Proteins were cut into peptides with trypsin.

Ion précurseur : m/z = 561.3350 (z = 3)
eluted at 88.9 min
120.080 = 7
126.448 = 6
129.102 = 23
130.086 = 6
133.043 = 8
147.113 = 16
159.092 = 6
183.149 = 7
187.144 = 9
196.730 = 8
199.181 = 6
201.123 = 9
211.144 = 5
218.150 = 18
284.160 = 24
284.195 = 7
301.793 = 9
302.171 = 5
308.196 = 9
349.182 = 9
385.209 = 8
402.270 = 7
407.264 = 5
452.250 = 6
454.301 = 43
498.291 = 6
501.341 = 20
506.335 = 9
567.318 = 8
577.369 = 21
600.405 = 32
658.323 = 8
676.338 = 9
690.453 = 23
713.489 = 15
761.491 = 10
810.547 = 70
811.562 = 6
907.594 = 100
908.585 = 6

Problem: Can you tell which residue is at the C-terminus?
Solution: K (lysine).

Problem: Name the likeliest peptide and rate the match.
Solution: ITSLTC[Carbamidomethyl]VPPIVVALAK [almost certain, 99%]

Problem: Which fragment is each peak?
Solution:
y1 147.113
y2 218.150
y4 402.270
y5 501.341
y6 600.405
y7 713.489
y8 810.547
y9 907.594
y9^2 454.301
b3 302.171
b6 676.338
y1-H2O 129.102
y1-NH3 130.086
y2-NH3 201.123
b3-H2O 284.160
b5-H2O 498.291
b6-H2O 658.323
a2 187.144
internal PI-CO 183.149
internal PI 211.144
internal VAL 284.195
internal PPI 308.196
internal VPPI 407.264
internal PPIVV 506.335
internal PPIVVA 577.369
imm C(cam) 133.043

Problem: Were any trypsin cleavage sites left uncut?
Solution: It has none.

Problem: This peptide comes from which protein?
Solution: 4-coumarate-CoA ligase (SMACR_06545, A0A8S8ZSF7), residues 298 to 313.